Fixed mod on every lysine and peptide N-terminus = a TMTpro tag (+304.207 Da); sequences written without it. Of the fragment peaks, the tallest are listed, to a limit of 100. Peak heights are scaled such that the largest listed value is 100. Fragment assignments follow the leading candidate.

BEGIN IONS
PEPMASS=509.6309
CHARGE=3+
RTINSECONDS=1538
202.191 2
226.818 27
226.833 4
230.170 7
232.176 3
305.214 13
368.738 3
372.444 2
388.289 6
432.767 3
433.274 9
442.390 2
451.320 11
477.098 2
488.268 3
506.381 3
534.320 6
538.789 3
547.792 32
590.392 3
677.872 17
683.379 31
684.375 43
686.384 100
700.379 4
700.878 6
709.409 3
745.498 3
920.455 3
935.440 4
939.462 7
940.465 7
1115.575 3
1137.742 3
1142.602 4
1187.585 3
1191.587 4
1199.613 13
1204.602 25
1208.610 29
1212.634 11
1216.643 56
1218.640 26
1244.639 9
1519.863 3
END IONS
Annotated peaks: 451.320 y1 +K, 368.738 y3^2 +ER, 432.767 y4^2 +Q, 433.274 b1 +Q, 534.320 b2 +T, 920.455 b5 +EQE, 538.789 b6^2 +R, 590.392 y2-17, 305.214 cleaved tag
Assignment: QTEQERK (strong)
PTMs: only the fixed ones
Monoisotopic mass: 1525.8710 Da
Precursor error: -0.1 ppm
Bonds covered: 6 of 6
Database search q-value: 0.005
Neutral mass: 1525.871 Da

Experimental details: Digestion was done with trypsin. Instrument = Orbitrap Fusion Lumos.